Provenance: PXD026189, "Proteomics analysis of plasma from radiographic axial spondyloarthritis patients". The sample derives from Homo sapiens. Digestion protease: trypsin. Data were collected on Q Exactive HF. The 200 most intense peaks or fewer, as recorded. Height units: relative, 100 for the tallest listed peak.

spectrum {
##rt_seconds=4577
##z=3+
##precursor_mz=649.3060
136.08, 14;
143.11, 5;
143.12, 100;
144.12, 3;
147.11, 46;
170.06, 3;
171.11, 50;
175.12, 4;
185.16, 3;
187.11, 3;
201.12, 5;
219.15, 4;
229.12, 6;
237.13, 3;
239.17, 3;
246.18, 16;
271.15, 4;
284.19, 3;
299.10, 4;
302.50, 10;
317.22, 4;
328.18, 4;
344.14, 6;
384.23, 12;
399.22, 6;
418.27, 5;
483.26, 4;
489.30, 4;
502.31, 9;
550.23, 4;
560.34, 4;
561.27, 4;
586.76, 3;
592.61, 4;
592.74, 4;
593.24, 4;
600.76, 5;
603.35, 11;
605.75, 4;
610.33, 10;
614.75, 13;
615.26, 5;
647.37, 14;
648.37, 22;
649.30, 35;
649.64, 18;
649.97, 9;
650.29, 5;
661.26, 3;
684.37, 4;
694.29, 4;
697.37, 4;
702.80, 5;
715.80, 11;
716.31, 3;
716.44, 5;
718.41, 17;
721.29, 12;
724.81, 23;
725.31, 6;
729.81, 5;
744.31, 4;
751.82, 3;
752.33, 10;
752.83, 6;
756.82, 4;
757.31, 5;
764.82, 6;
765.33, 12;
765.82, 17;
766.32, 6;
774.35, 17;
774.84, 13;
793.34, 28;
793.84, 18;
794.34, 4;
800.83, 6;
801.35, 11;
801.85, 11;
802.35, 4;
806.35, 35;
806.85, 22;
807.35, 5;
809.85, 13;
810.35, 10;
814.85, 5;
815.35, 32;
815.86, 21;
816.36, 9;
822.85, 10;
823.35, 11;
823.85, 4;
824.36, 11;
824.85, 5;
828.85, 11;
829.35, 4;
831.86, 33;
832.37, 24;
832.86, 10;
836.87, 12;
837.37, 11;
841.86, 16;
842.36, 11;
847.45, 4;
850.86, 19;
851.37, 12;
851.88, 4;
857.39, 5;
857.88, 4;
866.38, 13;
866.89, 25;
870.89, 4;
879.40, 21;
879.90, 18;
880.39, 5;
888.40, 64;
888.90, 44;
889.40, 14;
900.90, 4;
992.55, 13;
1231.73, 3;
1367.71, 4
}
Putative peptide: AVLDVFEEGTEASAATAVK + a calcium ion in place of two protons (+37.947 Da) (site open) (good, 90%)
Source protein: Alpha-1-antichymotrypsin (SERPINA3, P01011); Position in protein: 361-379; Precursor neutral mass: 1944.896 Da
Ions assigned: 143.12 (a2+), 144.12 (a2+ 13C), 147.11 (y1+), 171.11 (b2+), 201.12 (y4-NH3++), 229.12 (int(LD)), 246.18 (y2+), 284.19 (b3+), 317.22 (y3+), 328.18 (int(VLD)), 399.22 (b4+), 418.27 (y4+), 489.30 (y5+), 560.34 (y6+), 586.76 (y12++), 592.61 (y17+++), 647.37 (y7+), 715.80 (y14-H2O++), 718.41 (y8+), 724.81 (y14++), 725.31 (y14++ 13C), 765.82 (y15-NH3++), 766.32 (y15-NH3++ 13C), 774.35 (y15++), 822.85 (y16-H2O++), 831.86 (y16++), 832.37 (y16++ 13C), 832.86 (y16++ 13C2), 847.45 (y9+), 879.40 (y17-H2O++), 879.90 (y17-H2O++ 13C), 888.40 (y17++), 888.90 (y17++ 13C), 889.40 (y17++ 13C2)